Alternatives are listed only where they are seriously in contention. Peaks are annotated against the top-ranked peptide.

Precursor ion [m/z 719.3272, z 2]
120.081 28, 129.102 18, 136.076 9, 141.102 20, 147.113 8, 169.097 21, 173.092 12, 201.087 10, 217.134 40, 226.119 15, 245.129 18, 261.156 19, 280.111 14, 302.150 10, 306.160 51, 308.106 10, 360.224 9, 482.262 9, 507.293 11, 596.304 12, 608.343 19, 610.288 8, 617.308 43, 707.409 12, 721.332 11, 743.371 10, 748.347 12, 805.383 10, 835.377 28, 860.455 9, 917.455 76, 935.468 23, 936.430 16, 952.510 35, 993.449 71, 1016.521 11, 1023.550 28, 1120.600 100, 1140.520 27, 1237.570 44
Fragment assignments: {"306.160": "y2", "617.308": "y5", "748.347": "y6", "835.377": "y7", "936.430": "y8", "993.449": "y9", "1140.520": "y10", "1237.570": "y11", "201.087": "b2", "610.288": "y11-H2O²⁺", "173.092": "a2", "302.150": "int PFG", "120.081": "immonium F"}
Top hit: AEPFGTSMPVDMR
Reliability: very high
Mods: none; Formula: C61H96N16O20S2; Mass error: -2.1 ppm; Matched intensity: 39%; Bonds covered: 8 of 12; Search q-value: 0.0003; Protein: Uncharacterized protein (NCAV_1290, A0A2K5AS50); Residues: 183-195; Precursor neutral mass: 1436.640 Da

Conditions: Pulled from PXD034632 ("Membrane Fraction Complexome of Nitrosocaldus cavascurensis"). Material from Candidatus Nitrosocaldus cavascurensis was analysed. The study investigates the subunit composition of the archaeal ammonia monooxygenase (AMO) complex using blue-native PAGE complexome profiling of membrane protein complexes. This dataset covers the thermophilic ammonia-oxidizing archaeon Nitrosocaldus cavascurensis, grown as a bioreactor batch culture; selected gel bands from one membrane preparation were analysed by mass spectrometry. Recorded for this sample: material: cell membrane fraction; medium: freshwater medium with 1 mM ammonium chloride and 1 mM pyruvate; setting: bioreactor batch culture at 68 °C, pH 7.0; extract: n-dodecyl-beta-D-maltoside solubilized membrane proteins, blue-native PAGE gel bands. Proteins were digested with trypsin. The instrument in this experiment was Q Exactive HF. The software merged each recognised isotope cluster into one peak at charge 1.